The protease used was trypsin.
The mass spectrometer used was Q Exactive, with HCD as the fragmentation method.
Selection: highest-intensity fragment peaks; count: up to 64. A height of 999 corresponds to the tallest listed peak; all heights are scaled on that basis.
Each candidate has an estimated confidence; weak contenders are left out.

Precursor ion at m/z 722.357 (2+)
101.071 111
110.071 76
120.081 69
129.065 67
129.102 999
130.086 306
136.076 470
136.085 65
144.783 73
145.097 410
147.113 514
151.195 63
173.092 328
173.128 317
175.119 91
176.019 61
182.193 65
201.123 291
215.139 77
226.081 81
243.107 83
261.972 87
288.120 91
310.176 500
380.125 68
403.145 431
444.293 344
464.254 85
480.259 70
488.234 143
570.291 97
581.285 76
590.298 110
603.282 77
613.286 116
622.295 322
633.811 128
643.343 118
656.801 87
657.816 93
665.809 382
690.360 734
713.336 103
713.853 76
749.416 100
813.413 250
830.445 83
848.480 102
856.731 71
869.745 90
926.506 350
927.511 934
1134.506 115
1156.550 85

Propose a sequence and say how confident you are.
LSSDEVKDM(ox)IYK
Conf.: very strong, 99%

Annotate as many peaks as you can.
129.102 [y1-H2O], 130.086 [y1-NH3], 136.076 [imm(Y)], 147.113 [y1], 173.128 [a2], 201.123 [b2], 310.176 [y2], 570.291 [y4], 590.298 [y10-CH4SO^2], 613.286 [b6-H2O], 622.295 [y10^2], 633.811 [y11-CH4SO^2], 656.801 [y11-H2O^2], 665.809 [y11^2], 713.336 [parent-H2O^2], 749.416 [y6-CH4SO], 813.413 [y6], 848.480 [y7-CH4SO], 1156.550 [y9]

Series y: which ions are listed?
y1, y2, y4, y6, y9, y10 and y11.

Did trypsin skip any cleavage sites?
Cleavage was missed after K7, for a total of 1.

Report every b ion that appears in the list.
b2.